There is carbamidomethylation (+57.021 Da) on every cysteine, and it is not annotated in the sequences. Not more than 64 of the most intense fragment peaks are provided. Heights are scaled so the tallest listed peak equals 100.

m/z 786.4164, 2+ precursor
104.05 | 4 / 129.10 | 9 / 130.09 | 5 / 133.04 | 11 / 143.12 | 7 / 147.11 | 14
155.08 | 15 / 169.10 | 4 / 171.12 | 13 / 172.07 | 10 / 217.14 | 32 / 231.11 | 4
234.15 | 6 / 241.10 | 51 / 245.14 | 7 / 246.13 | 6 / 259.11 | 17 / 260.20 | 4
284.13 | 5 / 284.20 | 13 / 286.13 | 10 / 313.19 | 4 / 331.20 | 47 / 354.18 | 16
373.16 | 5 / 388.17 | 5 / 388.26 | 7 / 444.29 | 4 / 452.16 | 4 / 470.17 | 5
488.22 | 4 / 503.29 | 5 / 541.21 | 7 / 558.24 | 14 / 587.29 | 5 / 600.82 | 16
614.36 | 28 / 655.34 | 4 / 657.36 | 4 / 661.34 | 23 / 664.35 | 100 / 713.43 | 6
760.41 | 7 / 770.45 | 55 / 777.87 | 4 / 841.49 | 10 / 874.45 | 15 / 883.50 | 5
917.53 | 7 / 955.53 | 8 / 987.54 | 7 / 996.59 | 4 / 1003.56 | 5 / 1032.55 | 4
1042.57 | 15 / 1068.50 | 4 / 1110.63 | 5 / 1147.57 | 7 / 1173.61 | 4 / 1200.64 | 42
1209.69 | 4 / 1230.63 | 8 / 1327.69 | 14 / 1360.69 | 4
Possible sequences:
#1 MIPGMSNAPGLDQIK - 90%
Chemical formula: C67H114N18O21S2 | Calculated monoisotopic mass: 1570.7847 Da | Bond coverage: 11 of 14 | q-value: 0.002 | Protein match: Signal recognition particle protein (ffh, A0A2R8A0P3) | Location: 353-367 | Protein's organism: Carnobacterium divergens | Observed mass: 1570.818 Da | Residues whose order the peaks leave open: M1-I2, P9-L11
Ions assigned:
104.05 | 4 "immonium M" / 129.10 | 9 "y1-H2O" / 130.09 | 5 "y1-NH3" / 133.04 | 11 "n/a" / 143.12 | 7 "n/a" / 147.11 | 14 "y1"
155.08 | 15 "n/a" / 169.10 | 4 "n/a" / 171.12 | 13 "n/a" / 172.07 | 10 "n/a" / 217.14 | 32 "a2" / 231.11 | 4 "n/a"
234.15 | 6 "n/a" / 241.10 | 51 "n/a" / 245.14 | 7 "b2" / 246.13 | 6 "n/a" / 259.11 | 17 "n/a" / 260.20 | 4 "y2"
284.13 | 5 "n/a" / 284.20 | 13 "n/a" / 286.13 | 10 "internal PGM" / 313.19 | 4 "n/a" / 331.20 | 47 "n/a" / 354.18 | 16 "n/a"
373.16 | 5 "internal PGMS" / 388.17 | 5 "n/a" / 388.26 | 7 "y3" / 444.29 | 4 "n/a" / 452.16 | 4 "n/a" / 470.17 | 5 "n/a"
488.22 | 4 "n/a" / 503.29 | 5 "y4" / 541.21 | 7 "n/a" / 558.24 | 14 "internal PGMSNA" / 587.29 | 5 "n/a" / 600.82 | 16 "n/a"
614.36 | 28 "n/a" / 655.34 | 4 "y13-H2O(2+)" / 657.36 | 4 "n/a" / 661.34 | 23 "n/a" / 664.35 | 100 "y13(2+)" / 713.43 | 6 "n/a"
760.41 | 7 "n/a" / 770.45 | 55 "y7" / 777.87 | 4 "n/a" / 841.49 | 10 "y8" / 874.45 | 15 "n/a" / 883.50 | 5 "n/a"
917.53 | 7 "n/a" / 955.53 | 8 "y9" / 987.54 | 7 "n/a" / 996.59 | 4 "n/a" / 1003.56 | 5 "n/a" / 1032.55 | 4 "n/a"
1042.57 | 15 "y10" / 1068.50 | 4 "n/a" / 1110.63 | 5 "n/a" / 1147.57 | 7 "n/a" / 1173.61 | 4 "y11" / 1200.64 | 42 "n/a"
1209.69 | 4 "n/a" / 1230.63 | 8 "y12" / 1327.69 | 14 "y13" / 1360.69 | 4 "n/a"
Probably mixed in: VAIVEKENIGGVCLNVGCIPSK, 3+, precursor 786.10. Ions: b2 171.12 | y2 234.15 | b3 284.20 | y3 331.20 | y4 444.29 | y6 661.34 | y7 760.41 | y8 874.45 | b8 883.50 | y9 987.54 | b9 996.59 | b11 1110.63 | y10 1147.57 | y13 1360.69

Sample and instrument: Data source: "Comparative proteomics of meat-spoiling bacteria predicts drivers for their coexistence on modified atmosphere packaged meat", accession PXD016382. enzyme=trypsin. Spectra were acquired by HCD fragmentation; the instrument was Q Exactive HF-X.